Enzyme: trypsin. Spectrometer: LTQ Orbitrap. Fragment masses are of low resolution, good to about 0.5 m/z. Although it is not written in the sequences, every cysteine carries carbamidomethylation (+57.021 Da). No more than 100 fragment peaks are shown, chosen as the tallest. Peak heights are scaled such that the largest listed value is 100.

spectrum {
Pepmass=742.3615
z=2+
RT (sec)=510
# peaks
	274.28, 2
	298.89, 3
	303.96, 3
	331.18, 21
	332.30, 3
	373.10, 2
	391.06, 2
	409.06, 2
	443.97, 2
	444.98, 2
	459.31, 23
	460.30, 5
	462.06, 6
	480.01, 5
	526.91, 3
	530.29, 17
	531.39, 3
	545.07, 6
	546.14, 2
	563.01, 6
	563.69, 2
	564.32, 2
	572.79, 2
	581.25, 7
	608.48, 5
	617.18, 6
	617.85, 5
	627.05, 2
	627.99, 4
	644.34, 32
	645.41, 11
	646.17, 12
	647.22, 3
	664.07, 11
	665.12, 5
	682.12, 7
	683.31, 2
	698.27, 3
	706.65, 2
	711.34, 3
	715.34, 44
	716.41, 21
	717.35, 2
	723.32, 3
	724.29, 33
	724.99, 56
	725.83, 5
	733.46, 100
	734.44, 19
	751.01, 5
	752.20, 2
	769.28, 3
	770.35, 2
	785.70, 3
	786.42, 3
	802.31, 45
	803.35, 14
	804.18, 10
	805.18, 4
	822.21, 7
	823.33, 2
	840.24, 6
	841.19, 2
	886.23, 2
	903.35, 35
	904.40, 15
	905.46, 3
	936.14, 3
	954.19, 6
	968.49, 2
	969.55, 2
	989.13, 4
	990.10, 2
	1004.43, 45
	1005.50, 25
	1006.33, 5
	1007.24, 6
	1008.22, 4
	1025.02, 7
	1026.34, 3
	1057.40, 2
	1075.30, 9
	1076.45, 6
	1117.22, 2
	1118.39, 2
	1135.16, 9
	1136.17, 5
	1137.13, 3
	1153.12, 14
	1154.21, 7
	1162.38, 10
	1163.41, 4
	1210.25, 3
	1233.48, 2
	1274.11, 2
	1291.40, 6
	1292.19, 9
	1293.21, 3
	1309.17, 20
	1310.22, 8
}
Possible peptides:
1) YSASATTSANAQGVR, 0.99
Error: +1.5 ppm
Matched intensity: 62%
Cleavages seen: 10 of 14
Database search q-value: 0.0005
Stretches of unproven order: Y1-A3, G13-R15
Fragment ions: b3-H2O at 303.96 | y3 at 331.18 | b4-H2O at 391.06 | b4 at 409.06 | y4 at 459.31 | y4 iso1 at 460.30 | b5-H2O at 462.06 | b5 at 480.01 | y5 at 530.29 | y5 iso1 at 531.39 | b6-H2O at 563.01 | b6 at 581.25 | y6 at 644.34 | y6 iso1 at 645.41 | b7-H2O at 664.07 | b7-H2O iso1 at 665.12 | b7 at 682.12 | b7 iso1 at 683.31 | y7-NH3 at 698.27 | y7 at 715.34 | y7 iso1 at 716.41 | prec-H2O^2+ at 733.46 | b8 at 769.28 | y8 at 802.31 | y8 iso1 at 803.35 | b9-H2O at 822.21 | b9-H2O iso1 at 823.33 | b9 at 840.24 | b9 iso1 at 841.19 | y9 at 903.35 | y9 iso1 at 904.40 | b10 at 954.19 | y10 at 1004.43 | y10 iso1 at 1005.50 | y11-H2O at 1057.40 | y11 at 1075.30 | y11 iso1 at 1076.45 | y12 at 1162.38 | y12 iso1 at 1163.41